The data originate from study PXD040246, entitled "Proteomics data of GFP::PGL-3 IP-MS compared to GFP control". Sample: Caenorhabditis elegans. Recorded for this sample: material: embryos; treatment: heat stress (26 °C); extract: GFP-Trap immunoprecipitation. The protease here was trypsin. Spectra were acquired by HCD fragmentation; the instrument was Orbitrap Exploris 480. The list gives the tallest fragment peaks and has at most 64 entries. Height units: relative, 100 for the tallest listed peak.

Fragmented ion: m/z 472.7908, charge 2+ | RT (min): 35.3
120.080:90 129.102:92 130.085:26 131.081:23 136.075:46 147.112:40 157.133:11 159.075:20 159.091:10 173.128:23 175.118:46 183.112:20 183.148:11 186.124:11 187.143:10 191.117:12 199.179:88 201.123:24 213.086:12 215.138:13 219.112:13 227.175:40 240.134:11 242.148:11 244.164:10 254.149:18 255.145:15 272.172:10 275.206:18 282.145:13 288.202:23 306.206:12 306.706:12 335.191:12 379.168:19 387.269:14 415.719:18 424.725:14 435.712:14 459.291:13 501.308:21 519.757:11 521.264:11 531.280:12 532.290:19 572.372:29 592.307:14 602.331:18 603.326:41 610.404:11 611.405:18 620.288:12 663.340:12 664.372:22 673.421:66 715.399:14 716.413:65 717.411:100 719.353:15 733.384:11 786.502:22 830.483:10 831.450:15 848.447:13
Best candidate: ASLTIQLAK
Est. probability: 0.99
Theoretical neutral mass: 943.5702 Da
Cleavages seen: 5 of 8
Protein's organism: Caenorhabditis elegans
Neutral mass: 943.567 Da
Residues whose order the peaks leave open: A1-S2, Q6-A8
Fragment matches: y1 at 147.11 | y4 at 459.29 | y5 at 572.37 | y6 at 673.42 | y7 at 786.50 | b2 at 159.08 | y1-18 at 129.10 | y1-17 at 130.09 | y2-17 at 201.12 | b3-18 at 254.15 | a2 at 131.08 | a3 at 244.16